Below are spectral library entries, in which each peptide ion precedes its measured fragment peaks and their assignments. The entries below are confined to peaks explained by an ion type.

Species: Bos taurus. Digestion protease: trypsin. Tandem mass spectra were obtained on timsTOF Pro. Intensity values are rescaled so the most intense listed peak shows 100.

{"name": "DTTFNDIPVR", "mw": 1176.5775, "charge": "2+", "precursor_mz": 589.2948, "ms2": [[300.12, 12, "b3-H2O"], [371.24, 64, "y3"], [430.74, 10, "y7 2+"], [447.19, 11, "b4-H2O"], [472.25, 12, "y8-H2O 2+"], [481.26, 8, "y8 2+"], [484.32, 16, "y4"], [580.30, 15, "parent-H2O 2+"], [599.35, 29, "y5"], [694.27, 6, "b6"], [713.39, 100, "y6"], [789.34, 9, "b7-H2O"], [807.35, 5, "b7"], [860.46, 47, "y7"], [961.51, 12, "y8"], [962.51, 12, "y8 isotope"]]}
Match confidence: 99%

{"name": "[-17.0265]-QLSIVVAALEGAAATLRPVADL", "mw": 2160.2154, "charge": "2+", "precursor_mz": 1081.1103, "ms2": [[425.24, 6, "b4"], [514.29, 100, "y5"], [524.31, 24, "b5"], [605.36, 3, "b6-H2O"], [623.38, 27, "b6"], [670.39, 61, "y6"], [694.42, 56, "b7"], [765.46, 14, "b8"], [766.46, 19, "y7-NH3"], [769.93, 3, "y16 2+"], [783.47, 18, "y7"], [878.54, 22, "b9"], [884.52, 26, "y8"], [955.56, 13, "y9"], [1007.57, 18, "b10"], [1026.59, 13, "y10"], [1064.60, 4, "b11"], [1072.60, 4, "parent-NH3 2+"], [1135.63, 6, "b12"], [1136.65, 14, "y12-H2O"], [1154.67, 8, "y12"], [1206.68, 13, "b13"], [1474.82, 4, "b16-NH3"], [1647.94, 4, "b17"]]}
Match confidence: 99%

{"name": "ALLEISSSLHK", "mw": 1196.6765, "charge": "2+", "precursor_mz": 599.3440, "ms2": [[243.14, 9, "int. LE"], [284.18, 5, "y2"], [298.21, 11, "b3"], [356.22, 3, "int. LLE"], [386.22, 5, "y7 2+"], [397.26, 3, "y3"], [399.26, 6, "a4"], [427.25, 33, "b4"], [507.29, 68, "y9 2+"], [512.34, 7, "a5"], [540.34, 9, "b5"], [553.32, 4, "y5-H2O"], [555.31, 4, "y10-NH3 2+"], [563.83, 20, "y10 2+"], [571.32, 31, "y5"], [590.34, 10, "parent-H2O 2+"], [590.84, 10, "parent-NH3 2+"], [640.34, 3, "y6-H2O"], [658.35, 100, "y6"], [753.43, 6, "y7-H2O"], [771.44, 100, "y7"], [900.48, 86, "y8"], [1013.57, 38, "y9"]]}
Match confidence: 99%